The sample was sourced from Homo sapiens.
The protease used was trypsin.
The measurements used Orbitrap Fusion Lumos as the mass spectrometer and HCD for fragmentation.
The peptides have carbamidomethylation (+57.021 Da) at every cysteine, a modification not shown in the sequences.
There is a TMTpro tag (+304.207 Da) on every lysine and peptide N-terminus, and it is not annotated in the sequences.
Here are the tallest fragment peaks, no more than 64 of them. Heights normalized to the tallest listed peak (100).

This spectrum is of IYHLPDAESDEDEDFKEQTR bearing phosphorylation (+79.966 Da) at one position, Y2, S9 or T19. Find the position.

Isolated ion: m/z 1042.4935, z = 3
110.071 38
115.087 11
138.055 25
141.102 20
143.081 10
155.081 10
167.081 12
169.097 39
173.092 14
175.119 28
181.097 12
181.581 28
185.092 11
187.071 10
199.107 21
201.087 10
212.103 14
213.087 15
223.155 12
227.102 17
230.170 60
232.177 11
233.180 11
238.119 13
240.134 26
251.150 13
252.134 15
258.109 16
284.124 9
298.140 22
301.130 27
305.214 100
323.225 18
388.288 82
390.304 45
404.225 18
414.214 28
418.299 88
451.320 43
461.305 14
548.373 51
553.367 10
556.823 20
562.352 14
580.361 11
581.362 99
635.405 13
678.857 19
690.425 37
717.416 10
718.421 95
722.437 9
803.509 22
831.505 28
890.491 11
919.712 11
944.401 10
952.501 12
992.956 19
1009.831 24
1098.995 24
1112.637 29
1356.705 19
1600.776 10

A fit to b2+ at 581.362, b3+ at 718.421 and b4+ at 831.505 is obtained with S9 and not with Y2. Checked against y6++ at 556.823, y6+ at 1112.637 and y8+ at 1356.705: S9 fits, no fit for T19. IYHLPDAES[Phospho]DEDEDFKEQTR, with S9 as the site.

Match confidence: secure, 99%
Matched peaks: y1+ (175.119), y3+ (404.225), y6+ (1112.637), y6++ (556.823), y8+ (1356.705), y8++ (678.857), y10+ (1600.776), b1+ (418.299), b2+ (581.362), b3+ (718.421), b4+ (831.505), y14-H3PO4++ (992.956), y16-H3PO4++ (1098.995), a1+ (390.304), a2+ (553.367), a3+ (690.425), a4+ (803.509), prec-H3PO4+++ (1009.831), int(AE-CO) (173.092), int(PD-CO) (185.092), int(DA) (187.071), int(AE) (201.087), int(PD) (213.087), int(HL-CO) (223.155), int(HL) (251.150), int(EQ) (258.109), int(PDA) (284.124), int(YH) (301.130), int(YHL) (414.214), int(KE) (562.352), Imm-H (110.071), whole tag (305.214)